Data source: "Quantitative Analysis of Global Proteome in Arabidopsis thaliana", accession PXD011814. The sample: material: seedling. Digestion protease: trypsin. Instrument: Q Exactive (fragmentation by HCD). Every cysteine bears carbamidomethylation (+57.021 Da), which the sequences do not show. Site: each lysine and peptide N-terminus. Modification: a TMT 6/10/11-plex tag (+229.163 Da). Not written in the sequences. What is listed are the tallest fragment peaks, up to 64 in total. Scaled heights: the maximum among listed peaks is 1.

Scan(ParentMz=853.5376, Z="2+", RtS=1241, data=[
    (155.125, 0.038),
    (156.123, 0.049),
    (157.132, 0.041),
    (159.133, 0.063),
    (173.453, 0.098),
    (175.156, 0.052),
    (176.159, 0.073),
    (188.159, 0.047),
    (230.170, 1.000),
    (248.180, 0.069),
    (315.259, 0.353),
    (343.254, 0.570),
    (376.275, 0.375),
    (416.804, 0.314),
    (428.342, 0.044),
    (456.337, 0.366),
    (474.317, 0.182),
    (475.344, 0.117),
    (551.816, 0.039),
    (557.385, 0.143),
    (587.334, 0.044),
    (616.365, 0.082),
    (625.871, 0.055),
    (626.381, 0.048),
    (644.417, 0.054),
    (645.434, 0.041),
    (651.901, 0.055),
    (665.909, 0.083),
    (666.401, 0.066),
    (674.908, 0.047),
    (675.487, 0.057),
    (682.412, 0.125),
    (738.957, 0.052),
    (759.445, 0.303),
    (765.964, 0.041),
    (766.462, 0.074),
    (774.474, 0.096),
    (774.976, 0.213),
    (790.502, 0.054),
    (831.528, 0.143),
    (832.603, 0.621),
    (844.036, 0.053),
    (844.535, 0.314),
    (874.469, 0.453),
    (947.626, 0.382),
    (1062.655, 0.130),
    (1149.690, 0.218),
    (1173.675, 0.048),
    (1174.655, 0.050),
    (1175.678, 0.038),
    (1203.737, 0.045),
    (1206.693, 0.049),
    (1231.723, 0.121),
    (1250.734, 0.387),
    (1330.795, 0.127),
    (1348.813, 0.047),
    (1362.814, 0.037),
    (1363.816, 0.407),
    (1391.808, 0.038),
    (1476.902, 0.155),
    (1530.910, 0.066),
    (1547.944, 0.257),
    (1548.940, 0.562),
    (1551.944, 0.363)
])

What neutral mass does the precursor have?
Taking the proton mass 1.00728 off the m/z and then multiplying by 2 gives 1705.061 Da.

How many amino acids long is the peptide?
The peptide is 9 residues long.

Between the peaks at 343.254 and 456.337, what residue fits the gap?
It works out to 113.083, which fits leucine or isoleucine (L/I) (residue mass 113.084).

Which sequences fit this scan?
ILTSDDKVK 0.99

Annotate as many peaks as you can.
- cleaved tag, 230.170
- a1, 315.259
- b1, 343.254
- y1, 376.275
- a2, 428.342
- b2, 456.337
- y4++, 474.317
- y2, 475.344
- b3, 557.385
- b7++, 616.365
- y7++, 625.871
- b4, 644.417
- y8++, 682.412
- b5, 759.445
- y3, 832.603
- precursor-H2O++, 844.535
- b6, 874.469
- y4, 947.626
- y5, 1062.655
- y6, 1149.690
- a7, 1203.737
- b7, 1231.723
- y7, 1250.734
- b8, 1330.795
- y8, 1363.816